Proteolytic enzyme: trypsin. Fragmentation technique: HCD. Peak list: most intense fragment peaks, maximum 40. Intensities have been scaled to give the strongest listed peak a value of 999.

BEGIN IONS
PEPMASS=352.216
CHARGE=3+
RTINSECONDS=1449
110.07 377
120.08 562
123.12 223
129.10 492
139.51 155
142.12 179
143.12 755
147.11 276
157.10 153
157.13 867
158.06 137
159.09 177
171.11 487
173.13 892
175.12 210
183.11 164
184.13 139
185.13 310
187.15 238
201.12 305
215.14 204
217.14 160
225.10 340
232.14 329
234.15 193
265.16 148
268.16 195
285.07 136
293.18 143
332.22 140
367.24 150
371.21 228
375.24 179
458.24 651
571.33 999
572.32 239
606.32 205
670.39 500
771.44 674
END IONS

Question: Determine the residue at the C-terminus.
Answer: It is lysine (K).

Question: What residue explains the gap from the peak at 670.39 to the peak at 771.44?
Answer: The interval measures 101.05 and matches threonine (T), residue mass 101.05.

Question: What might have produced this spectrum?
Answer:
1. VALTVLSHSK (99%)

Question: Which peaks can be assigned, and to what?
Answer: 110.07 imm H, 129.10 y_1-18, 143.12 a_2, 147.11 y_1, 157.13 internal-AL-28, 171.11 b_2, 173.13 internal-TV-28, 183.11 internal-TV-18, 185.13 internal-AL, 187.15 internal-LT-28, 201.12 internal-TV, 215.14 internal-LT, 225.10 internal-SH, 234.15 y_2, 367.24 b_4-18, 371.21 y_3, 458.24 y_4, 571.33 y_5, 670.39 y_6, 771.44 y_7

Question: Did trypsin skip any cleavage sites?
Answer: Missed sites: 0.

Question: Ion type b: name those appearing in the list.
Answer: b2.

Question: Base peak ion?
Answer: The identity of the m/z 571.33 peak is y_5: the last 5 residues (LSHSK), charge 1+.